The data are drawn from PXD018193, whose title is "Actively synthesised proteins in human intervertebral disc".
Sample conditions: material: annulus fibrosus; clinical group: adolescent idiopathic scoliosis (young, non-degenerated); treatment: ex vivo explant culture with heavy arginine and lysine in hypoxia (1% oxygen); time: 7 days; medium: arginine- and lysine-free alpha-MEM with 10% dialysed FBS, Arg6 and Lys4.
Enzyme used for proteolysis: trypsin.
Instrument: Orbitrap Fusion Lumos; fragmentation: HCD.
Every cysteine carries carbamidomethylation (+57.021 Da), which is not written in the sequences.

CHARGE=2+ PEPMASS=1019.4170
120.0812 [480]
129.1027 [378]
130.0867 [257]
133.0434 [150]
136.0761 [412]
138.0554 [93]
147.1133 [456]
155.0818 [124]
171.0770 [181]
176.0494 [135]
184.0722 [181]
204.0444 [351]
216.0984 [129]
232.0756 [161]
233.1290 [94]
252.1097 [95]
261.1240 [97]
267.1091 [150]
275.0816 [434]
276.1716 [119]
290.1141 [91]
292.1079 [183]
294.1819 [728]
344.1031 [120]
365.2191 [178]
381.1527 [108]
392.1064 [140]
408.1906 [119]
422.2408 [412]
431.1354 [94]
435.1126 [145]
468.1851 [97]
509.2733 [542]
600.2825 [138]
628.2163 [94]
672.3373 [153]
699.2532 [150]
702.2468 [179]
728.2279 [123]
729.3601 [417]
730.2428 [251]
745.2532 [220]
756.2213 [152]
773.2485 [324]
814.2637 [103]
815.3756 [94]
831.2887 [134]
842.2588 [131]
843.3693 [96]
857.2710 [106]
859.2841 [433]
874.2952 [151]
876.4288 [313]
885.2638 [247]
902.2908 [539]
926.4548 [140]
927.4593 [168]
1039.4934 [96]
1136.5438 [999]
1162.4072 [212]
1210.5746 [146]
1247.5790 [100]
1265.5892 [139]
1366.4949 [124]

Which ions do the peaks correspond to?
immonium F 120.0812 | y_1-18 129.1027 | y_1-17 130.0867 | immonium C(cam) 133.0434 | immonium Y 136.0761 | y_1 147.1133 | a_1 176.0494 | b_1 204.0444 | int SGA 216.0984 | int AC 232.0756 | int PY-28 233.1290 | int NH 252.1097 | int PY 261.1240 | int HE 267.1091 | b_2 275.0816 | y_2-18 276.1716 | y_2 294.1819 | y_3 365.2191 | int NHE 381.1527 | int PYF 408.1906 | y_4 422.2408 | b_3 435.1126 | int SNHE 468.1851 | y_5 509.2733 | y_6 672.3373 | y_7 729.3601 | a_6 745.2532 | b_6-17 756.2213 | b_6 773.2485 | a_7 874.2952 | y_8 876.4288 | b_7-17 885.2638 | b_7 902.2908 | y_9 1039.4934 | y_10 1136.5438 | b_9 1162.4072 | y_11-18 1247.5790 | y_11 1265.5892 | b_11 1366.4949

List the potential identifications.
[Carbamyl]-CACSNHEPYFGYSGAFK
Assignment confidence: 0.90
Not ruled out: -

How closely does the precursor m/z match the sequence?
Compared with the calculated m/z (1019.4145), the error amounts to +2.4 ppm.